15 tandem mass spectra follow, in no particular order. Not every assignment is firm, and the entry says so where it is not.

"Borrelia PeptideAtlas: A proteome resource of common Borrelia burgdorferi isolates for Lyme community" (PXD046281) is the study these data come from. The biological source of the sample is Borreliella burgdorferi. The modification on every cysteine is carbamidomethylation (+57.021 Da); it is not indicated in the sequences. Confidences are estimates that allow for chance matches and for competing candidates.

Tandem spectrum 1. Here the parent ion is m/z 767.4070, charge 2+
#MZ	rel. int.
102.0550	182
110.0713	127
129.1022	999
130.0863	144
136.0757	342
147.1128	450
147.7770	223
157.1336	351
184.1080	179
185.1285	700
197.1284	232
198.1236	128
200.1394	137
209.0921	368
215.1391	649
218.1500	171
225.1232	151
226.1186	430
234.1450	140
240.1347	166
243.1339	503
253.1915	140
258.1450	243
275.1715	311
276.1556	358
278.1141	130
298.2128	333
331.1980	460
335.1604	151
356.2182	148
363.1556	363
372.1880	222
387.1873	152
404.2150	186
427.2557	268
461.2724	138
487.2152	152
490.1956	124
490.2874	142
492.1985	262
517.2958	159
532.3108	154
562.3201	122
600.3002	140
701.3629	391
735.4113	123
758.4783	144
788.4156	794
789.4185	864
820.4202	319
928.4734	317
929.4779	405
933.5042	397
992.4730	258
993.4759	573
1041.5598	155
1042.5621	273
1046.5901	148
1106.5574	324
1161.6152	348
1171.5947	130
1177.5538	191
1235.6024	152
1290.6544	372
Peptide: NKEDILTW[Oxidation]LEGAK at M+1 - 0.99
Elemental formula: C68H109N17O23; Cleavages seen: 10 of 12; Observed mass: 1532.799 Da (M+1 peak); Order not shown by the fragments: N1-K2, T7-W8
Peak annotations:
102.0550 immonium E
129.1022 y(1)-H2O
130.0863 y(1)-NH3
147.1128 y(1)
200.1394 y(2)-H2O
218.1500 y(2)
226.1186 b(2)-NH3
258.1450 y(3)-NH3
275.1715 y(3)
372.1880 b(3)
387.1873 y(4)-NH3
404.2150 y(4)
487.2152 b(4)
517.2958 y(5)
600.3002 b(5)
701.3629 y(6)-H2O
820.4202 y(7)
933.5042 y(8)
1046.5901 y(9)
1161.6152 y(10)
1290.6544 y(11)

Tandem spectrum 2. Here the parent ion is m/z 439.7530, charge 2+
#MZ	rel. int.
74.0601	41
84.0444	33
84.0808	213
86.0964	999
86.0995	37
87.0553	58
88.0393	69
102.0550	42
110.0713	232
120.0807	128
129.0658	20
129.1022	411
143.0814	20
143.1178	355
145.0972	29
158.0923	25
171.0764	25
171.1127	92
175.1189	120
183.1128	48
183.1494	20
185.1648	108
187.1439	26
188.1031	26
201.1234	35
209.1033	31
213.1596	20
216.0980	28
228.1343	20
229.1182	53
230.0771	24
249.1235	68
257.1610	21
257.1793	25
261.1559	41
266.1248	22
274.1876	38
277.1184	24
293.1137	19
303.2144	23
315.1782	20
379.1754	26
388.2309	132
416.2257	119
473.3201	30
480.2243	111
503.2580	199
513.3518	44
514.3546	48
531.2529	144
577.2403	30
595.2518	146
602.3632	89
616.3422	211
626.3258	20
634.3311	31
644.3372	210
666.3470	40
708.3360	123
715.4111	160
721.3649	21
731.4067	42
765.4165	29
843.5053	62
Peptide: FIIN[Deamidated]NVR at M+2 - 0.98
Elemental formula: C40H65N11O11; Cleavages seen: 5 of 6; Observed mass: 877.491 Da (M+2 peak); Order not shown by the fragments: F1-I2
Peak annotations:
86.0964 immonium L/I
87.0553 immonium N
120.0807 immonium F
158.0923 y(1)-NH3
175.1189 y(1)
257.1610 y(2)-NH3
274.1876 y(2)
388.2309 y(3)
503.2580 y(4)
616.3422 y(5)

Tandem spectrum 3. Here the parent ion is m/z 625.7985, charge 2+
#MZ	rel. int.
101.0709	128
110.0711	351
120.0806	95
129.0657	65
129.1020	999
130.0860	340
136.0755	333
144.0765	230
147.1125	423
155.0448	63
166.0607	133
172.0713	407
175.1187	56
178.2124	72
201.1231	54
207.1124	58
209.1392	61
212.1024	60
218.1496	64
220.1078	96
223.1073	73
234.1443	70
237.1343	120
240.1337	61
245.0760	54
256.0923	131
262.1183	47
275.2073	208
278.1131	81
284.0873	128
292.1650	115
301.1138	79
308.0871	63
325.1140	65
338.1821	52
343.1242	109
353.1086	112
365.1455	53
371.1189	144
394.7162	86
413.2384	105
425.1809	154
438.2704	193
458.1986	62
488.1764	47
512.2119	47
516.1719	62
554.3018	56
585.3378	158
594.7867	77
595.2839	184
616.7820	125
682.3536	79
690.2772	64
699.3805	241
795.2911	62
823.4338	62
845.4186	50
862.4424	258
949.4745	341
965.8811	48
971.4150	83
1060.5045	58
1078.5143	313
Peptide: [Acetyl]-QESYNFYKK at M+2 - 0.70; alternatively [Acetyl]-Q[Deamidated]ESYNFYKK at M+1 - 0.30
Observed mass: 1249.582 Da (M+2 peak)
Peak annotations for the first candidate:
101.0709 immonium Q
120.0806 immonium F
129.1020 y(1)-H2O
130.0860 y(1)-NH3
136.0755 immonium Y
147.1125 y(1)
275.2073 y(2)
365.1455 int. SYN
425.1809 int. YNF
438.2704 y(3)
512.2119 int. SYNF
585.3378 y(4)
682.3536 y(5)-NH3
699.3805 y(5)
845.4186 y(6)-NH3
862.4424 y(6)
949.4745 y(7)
1060.5045 y(8)-H2O
1078.5143 y(8)

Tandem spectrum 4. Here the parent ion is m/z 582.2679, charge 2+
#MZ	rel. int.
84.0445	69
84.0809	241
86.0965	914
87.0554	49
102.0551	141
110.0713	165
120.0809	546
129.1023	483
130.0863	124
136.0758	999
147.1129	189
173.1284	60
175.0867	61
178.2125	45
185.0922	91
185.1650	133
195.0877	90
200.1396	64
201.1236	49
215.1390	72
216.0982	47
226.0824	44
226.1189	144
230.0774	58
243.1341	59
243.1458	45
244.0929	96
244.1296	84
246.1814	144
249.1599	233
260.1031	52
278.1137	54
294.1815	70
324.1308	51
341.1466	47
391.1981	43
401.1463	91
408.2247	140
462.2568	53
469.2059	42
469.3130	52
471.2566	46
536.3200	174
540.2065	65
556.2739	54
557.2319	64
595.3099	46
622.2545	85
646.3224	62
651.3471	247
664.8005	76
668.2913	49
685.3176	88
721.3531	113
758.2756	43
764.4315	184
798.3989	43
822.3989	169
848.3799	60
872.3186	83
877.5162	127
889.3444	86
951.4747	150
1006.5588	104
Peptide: KNIT[Phospho]SMNFK at M+1 - 0.75; alternatively KN[Deamidated]IT[Phospho]SMNFK - 0.10
Observed mass: 1162.521 Da (M+1 peak)
Peak annotations for the first candidate:
84.0809 immonium K-NH3
86.0965 immonium L/I
87.0554 immonium N
120.0809 immonium F
129.1023 y(1)-H2O
130.0863 y(1)-NH3
147.1129 y(1)
226.1189 b(2)-NH3
243.1458 b(2)
294.1815 y(2)
391.1981 y(3)-NH3
408.2247 y(3)
822.3989 y(7)-H3PO4

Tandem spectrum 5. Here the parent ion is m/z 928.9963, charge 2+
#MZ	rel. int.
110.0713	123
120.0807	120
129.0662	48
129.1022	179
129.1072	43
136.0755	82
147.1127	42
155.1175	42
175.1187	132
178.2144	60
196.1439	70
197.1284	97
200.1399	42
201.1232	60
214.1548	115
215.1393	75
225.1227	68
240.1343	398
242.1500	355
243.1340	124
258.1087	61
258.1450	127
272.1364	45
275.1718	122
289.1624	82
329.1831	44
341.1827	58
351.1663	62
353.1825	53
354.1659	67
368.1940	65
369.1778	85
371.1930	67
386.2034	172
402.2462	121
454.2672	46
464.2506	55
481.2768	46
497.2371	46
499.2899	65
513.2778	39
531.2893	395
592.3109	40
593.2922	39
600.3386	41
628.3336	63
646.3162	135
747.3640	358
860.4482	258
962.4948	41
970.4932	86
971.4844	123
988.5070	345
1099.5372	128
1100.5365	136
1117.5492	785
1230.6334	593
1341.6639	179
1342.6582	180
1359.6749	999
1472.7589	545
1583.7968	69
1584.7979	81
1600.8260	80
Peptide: [Acetyl]-KTLLEIELDEN[Deamidated]NVRK - 0.75; alternatively [Acetyl]-KTLLEIELDENN[Deamidated]VRK - 0.15
Observed mass: 1855.978 Da
Peak annotations for the first candidate:
129.1022 y(1)-H2O
147.1127 y(1)
197.1284 int. TL-H2O
215.1393 int. TL
225.1227 int. LE-H2O
243.1340 int. LE
970.4932 y(8)-H2O
971.4844 y(8)-NH3
988.5070 y(8)
1099.5372 y(9)-H2O
1100.5365 y(9)-H2O 13C
1117.5492 y(9)
1230.6334 y(10)
1342.6582 y(11)-NH3
1359.6749 y(11)
1472.7589 y(12)

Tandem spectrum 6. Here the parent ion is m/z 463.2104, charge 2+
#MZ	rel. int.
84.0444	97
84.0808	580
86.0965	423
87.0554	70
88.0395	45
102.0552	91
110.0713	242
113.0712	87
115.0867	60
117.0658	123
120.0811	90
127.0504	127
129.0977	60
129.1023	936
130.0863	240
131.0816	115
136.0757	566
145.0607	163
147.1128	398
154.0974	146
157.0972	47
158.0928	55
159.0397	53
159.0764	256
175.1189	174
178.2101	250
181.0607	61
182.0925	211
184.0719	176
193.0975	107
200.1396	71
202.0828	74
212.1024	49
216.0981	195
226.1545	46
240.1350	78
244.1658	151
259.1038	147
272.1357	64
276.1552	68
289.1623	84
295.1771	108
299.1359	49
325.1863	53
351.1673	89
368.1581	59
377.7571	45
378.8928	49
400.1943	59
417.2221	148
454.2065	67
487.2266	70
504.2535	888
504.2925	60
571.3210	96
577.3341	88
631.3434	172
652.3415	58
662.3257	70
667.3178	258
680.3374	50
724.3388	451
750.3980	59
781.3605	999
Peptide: [Acetyl]-TGGYSQNR at M+1 - 0.90
Elemental formula: C37H57N13O15; Cleavages seen: 7 of 7; Observed mass: 924.406 Da (M+1 peak); Order not shown by the fragments: none
Peak annotations:
84.0444 immonium Q-NH3
87.0554 immonium N
136.0757 immonium Y
158.0928 y(1)-NH3
175.1189 y(1)
272.1357 y(2)-NH3
289.1623 y(2)
400.1943 y(3)-NH3
417.2221 y(3)
487.2266 y(4)-NH3
504.2535 y(4)
667.3178 y(5)
724.3388 y(6)
781.3605 y(7)

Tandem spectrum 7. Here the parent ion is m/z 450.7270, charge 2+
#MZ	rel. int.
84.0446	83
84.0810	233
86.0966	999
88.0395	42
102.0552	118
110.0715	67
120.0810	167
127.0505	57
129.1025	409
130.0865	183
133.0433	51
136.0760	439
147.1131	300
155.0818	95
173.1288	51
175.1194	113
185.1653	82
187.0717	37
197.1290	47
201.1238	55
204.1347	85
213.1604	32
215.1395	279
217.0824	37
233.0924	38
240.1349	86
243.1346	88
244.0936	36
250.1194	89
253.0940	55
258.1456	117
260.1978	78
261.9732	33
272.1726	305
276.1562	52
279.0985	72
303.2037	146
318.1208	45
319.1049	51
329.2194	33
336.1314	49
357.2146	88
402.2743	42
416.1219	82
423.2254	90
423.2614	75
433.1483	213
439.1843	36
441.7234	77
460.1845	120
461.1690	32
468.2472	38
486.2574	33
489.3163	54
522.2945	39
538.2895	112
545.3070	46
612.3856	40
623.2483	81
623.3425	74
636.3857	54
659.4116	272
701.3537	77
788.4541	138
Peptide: QAYN[Deamidated]YLK - 0.99
Elemental formula: C42H61N9O13; Precursor error: +0.6 ppm; Cleavages seen: 5 of 6; Observed mass: 899.439 Da; Order not shown by the fragments: Q1-A2
Peak annotations:
84.0446 immonium Q-NH3
84.0810 immonium K-NH3
86.0966 immonium L/I
129.1025 y(1)-H2O
130.0865 y(1)-NH3
136.0760 immonium Y
147.1131 y(1)
260.1978 y(2)
423.2614 y(3)
441.7234 precursor-H2O++
460.1845 b(4)-H2O
461.1690 b(4)-NH3
538.2895 y(4)
623.2483 b(5)-H2O
701.3537 y(5)

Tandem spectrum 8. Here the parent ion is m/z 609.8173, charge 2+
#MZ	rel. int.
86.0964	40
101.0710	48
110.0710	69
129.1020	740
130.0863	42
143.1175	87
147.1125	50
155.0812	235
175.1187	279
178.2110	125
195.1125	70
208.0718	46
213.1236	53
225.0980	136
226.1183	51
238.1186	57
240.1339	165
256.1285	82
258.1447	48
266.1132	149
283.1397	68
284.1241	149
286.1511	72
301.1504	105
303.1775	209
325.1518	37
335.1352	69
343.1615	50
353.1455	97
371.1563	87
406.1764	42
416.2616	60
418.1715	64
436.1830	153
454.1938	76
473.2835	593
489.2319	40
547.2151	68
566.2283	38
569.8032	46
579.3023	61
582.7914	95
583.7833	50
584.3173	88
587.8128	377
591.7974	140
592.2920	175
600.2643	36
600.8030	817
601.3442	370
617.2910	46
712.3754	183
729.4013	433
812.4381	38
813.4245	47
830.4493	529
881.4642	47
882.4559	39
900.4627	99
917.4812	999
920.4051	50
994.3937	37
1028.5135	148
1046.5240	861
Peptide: unassigned
Observed mass: 1217.620 Da

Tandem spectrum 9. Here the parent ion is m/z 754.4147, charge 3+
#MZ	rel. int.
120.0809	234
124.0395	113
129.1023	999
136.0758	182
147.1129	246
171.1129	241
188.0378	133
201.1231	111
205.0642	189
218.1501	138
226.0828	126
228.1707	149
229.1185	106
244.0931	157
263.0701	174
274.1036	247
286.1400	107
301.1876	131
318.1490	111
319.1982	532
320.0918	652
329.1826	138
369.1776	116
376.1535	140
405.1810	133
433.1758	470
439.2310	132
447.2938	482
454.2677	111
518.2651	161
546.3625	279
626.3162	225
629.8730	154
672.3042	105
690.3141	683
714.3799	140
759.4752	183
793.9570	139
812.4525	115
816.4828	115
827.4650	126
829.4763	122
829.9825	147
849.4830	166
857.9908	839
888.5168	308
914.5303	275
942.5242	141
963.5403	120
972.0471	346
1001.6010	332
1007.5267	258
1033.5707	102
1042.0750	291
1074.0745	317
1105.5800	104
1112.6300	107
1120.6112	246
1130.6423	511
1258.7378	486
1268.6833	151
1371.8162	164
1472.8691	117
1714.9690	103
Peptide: IGM[Oxidation]DIGANTLKEIENVVKTAK at M+1 - 0.99
Elemental formula: C97H170N26O33S; Cleavages seen: 19 of 20; Observed mass: 2260.222 Da (M+1 peak); Order not shown by the fragments: N15-V16
Peak annotations:
129.1023 y(1)-H2O
147.1129 y(1)
171.1129 b(2)
201.1231 y(2)-NH3
205.0642 int. GM[Oxidation]
218.1501 y(2)
226.0828 int. EN-H2O
228.1707 int. VK
229.1185 int. DI
244.0931 int. EN
263.0701 int. M[Oxidation]D
286.1400 int. DIG
301.1876 y(3)-H2O
318.1490 b(3)
319.1982 y(3)
320.0918 int. GM[Oxidation]D
329.1826 int. NTL
369.1776 b(4)-CH4SO
376.1535 int. M[Oxidation]DI
405.1810 a(4)
433.1758 b(4)
447.2938 y(4)
546.3625 y(5)
629.8730 y(11)++
759.4752 y(7)
793.9570 y(14)++
829.4763 y(15)++
829.9825 y(15)++ 13C
849.4830 y(16)-NH3++
857.9908 y(16)++
888.5168 y(8)
914.5303 y(17)++
963.5403 y(18)-NH3++
972.0471 y(18)++
1001.6010 y(9)
1042.0750 y(20)-CH4SO++
1074.0745 y(20)++
1112.6300 y(10)-H2O
1130.6423 y(10)
1258.7378 y(11)
1371.8162 y(12)
1472.8691 y(13)
1714.9690 y(16)

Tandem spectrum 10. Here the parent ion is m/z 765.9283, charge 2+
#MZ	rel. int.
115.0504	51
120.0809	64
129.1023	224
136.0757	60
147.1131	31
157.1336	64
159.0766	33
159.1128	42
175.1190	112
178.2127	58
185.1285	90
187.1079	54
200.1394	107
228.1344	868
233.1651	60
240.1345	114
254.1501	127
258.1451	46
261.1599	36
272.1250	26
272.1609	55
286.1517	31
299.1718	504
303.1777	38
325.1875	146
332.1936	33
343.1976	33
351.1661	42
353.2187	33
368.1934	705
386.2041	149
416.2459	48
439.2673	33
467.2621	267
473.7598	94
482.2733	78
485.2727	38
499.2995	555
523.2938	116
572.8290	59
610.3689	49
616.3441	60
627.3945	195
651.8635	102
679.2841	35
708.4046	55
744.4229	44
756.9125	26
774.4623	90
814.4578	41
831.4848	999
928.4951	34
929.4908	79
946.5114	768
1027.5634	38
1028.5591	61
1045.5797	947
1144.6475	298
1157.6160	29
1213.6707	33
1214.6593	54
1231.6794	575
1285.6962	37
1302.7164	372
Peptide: [Acetyl]-AIASVVDGFKPVQR at M+2 - 0.99
Elemental formula: C69H113N19O20; Cleavages seen: 12 of 13; Observed mass: 1529.842 Da (M+2 peak); Order not shown by the fragments: P11-V12
Peak annotations:
120.0809 immonium F
157.1336 int. IA-CO
159.0766 int. AS
159.1128 int. SV-CO
175.1190 y(1)
185.1285 int. IA
187.1079 int. SV
200.1394 int. VQ-CO
228.1344 int. VQ
240.1345 int. ASV-H2O
254.1501 int. IAS-H2O
258.1451 int. ASV
272.1250 int. VDG
272.1609 int. IAS
286.1517 y(2)-NH3
303.1777 y(2)
325.1875 int. PVQ
416.2459 y(7)++
473.7598 y(8)++
482.2733 y(4)-NH3
499.2995 y(4)
523.2938 y(9)++
572.8290 y(10)++
610.3689 y(5)-NH3
616.3441 y(11)++
627.3945 y(5)
651.8635 y(12)++
708.4046 y(13)++
774.4623 y(6)
814.4578 y(7)-NH3
831.4848 y(7)
928.4951 y(8)-H2O
929.4908 y(8)-NH3
946.5114 y(8)
1027.5634 y(9)-H2O
1028.5591 y(9)-NH3
1045.5797 y(9)
1144.6475 y(10)
1213.6707 y(11)-H2O
1214.6593 y(11)-NH3
1231.6794 y(11)
1285.6962 y(12)-NH3
1302.7164 y(12)

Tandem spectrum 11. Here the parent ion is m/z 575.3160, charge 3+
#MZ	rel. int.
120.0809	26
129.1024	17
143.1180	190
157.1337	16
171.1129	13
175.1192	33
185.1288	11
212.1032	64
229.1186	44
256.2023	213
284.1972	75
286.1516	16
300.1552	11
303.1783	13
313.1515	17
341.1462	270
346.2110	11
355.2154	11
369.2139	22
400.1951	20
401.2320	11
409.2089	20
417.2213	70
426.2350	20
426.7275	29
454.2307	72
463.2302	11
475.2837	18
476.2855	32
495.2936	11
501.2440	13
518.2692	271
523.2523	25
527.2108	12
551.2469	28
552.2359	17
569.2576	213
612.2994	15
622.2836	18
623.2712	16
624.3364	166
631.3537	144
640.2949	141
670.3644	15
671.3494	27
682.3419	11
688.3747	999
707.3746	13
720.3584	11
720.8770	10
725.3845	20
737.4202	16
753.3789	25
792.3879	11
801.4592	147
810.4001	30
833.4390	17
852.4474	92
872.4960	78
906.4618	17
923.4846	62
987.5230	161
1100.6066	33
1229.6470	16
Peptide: no confident match
Observed mass: 1722.926 Da

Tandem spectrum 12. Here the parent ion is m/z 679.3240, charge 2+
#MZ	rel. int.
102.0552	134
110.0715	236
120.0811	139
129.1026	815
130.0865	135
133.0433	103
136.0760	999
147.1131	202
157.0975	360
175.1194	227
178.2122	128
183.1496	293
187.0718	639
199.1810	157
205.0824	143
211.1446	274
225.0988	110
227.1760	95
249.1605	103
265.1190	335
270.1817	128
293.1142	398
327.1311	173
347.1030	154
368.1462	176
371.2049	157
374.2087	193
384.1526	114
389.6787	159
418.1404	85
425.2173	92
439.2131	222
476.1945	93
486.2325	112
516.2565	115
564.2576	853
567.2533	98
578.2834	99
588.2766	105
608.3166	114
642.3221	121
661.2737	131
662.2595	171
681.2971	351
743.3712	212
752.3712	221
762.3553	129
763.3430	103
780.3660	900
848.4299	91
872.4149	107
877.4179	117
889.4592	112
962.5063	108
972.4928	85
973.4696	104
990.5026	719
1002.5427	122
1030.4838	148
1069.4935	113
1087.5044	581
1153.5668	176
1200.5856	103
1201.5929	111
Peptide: no confident match
Observed mass: 1356.633 Da

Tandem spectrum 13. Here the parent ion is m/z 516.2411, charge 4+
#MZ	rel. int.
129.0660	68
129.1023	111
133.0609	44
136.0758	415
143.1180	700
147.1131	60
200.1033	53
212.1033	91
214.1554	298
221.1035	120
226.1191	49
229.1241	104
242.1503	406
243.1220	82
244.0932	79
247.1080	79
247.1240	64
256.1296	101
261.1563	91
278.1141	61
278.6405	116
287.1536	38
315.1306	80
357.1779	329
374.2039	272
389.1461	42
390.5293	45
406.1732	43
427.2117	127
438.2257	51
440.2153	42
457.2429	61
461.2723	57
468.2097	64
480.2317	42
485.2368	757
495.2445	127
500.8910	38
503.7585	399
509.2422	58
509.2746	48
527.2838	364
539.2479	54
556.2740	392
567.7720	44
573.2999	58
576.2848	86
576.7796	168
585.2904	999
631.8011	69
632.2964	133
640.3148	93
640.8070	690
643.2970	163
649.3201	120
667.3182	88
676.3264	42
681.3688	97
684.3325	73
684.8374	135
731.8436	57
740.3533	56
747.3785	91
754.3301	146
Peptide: unidentified
Observed mass: 2060.935 Da

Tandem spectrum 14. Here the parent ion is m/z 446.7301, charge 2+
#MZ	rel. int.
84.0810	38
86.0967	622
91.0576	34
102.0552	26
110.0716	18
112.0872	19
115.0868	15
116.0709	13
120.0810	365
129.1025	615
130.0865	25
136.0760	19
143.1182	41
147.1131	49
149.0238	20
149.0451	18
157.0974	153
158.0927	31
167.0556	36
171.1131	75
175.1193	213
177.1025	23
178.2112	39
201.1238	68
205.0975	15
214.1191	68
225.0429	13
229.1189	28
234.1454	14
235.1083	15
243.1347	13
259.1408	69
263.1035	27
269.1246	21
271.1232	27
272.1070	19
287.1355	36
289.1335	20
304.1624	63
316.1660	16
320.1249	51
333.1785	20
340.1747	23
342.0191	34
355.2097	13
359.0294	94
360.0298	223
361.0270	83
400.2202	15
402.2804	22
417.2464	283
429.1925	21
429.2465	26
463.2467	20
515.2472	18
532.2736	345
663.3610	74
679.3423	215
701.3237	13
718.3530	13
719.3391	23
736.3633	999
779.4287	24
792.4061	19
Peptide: [Acetyl]-LGFDIER at M+1 - 0.90
Elemental formula: C40H62N10O13; Cleavages seen: 6 of 6; Observed mass: 891.446 Da (M+1 peak); Order not shown by the fragments: none
Peak annotations:
86.0967 immonium L/I
102.0552 immonium E
112.0872 immonium R-NH3
120.0810 immonium F
158.0927 y(1)-NH3
175.1193 y(1)
177.1025 int. GF-CO
201.1238 int. DI-CO
205.0975 int. GF
229.1189 int. DI
235.1083 int. FD-CO
243.1347 int. IE
263.1035 int. FD
287.1355 y(2)-NH3
304.1624 y(2)
320.1249 int. GFD
340.1747 y(5)++
400.2202 y(3)-NH3
417.2464 y(3)
515.2472 y(4)-NH3
532.2736 y(4)
679.3423 y(5)
718.3530 y(6)-H2O
719.3391 y(6)-NH3
736.3633 y(6)

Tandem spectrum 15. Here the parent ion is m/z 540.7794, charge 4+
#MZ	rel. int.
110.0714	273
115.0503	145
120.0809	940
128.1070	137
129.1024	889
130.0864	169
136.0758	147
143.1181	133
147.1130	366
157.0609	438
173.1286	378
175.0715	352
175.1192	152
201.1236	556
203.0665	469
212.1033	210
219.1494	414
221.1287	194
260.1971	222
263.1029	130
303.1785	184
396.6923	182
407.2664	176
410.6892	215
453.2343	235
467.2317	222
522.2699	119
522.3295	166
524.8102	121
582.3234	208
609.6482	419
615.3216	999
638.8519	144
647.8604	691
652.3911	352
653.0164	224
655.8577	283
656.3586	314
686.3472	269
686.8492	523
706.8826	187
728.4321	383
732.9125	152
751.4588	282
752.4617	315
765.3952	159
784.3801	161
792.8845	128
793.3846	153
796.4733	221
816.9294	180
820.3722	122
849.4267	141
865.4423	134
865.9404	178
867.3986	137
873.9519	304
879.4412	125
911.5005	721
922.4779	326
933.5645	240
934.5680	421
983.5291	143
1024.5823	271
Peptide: no reliable match
Observed mass: 2159.088 Da